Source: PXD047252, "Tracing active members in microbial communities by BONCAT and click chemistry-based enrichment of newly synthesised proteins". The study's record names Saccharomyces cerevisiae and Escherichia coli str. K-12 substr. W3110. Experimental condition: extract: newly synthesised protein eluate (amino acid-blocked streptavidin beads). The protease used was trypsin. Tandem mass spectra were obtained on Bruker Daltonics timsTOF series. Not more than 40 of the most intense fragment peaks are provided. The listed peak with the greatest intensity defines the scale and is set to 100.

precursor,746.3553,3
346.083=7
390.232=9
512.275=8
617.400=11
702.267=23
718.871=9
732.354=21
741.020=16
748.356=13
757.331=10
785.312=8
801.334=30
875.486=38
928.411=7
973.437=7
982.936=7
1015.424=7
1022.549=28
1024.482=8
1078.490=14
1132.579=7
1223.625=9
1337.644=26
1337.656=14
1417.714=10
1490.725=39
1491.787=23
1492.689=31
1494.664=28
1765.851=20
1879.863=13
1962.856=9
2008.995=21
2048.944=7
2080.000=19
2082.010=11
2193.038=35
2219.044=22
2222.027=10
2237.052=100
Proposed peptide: unassigned
Neutral mass: 2236.044 Da